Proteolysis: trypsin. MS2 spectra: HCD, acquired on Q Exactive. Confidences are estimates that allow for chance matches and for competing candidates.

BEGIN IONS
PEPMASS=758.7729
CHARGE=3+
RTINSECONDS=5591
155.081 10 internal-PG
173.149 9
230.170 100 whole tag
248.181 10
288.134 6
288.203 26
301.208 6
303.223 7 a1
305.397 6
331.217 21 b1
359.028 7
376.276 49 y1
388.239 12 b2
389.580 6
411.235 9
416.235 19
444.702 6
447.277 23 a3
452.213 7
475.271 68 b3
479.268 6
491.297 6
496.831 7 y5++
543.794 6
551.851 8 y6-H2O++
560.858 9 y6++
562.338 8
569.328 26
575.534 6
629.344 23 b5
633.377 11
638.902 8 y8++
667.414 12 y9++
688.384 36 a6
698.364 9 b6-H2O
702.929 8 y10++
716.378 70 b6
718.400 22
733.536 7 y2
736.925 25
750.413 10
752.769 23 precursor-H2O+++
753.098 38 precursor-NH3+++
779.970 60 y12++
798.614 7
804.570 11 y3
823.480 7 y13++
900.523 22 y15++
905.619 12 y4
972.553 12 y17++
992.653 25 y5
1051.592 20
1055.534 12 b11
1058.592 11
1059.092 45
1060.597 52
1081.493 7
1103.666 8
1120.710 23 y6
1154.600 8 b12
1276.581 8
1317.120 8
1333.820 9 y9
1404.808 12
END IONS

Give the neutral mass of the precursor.
Result 2273.297 Da; calc: (m/z − 1.00728) × 3.

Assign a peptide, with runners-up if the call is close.
(+229.16)-TGSPGSPGAGGVQSTAK(+229.16)K(+229.16) (high, 99%)

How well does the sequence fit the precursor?
The expected m/z is 758.7722, making the error +0.9 ppm.

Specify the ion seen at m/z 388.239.
The signal at m/z 388.239 is annotated b2: the first 2 residues (TG), charge 1+.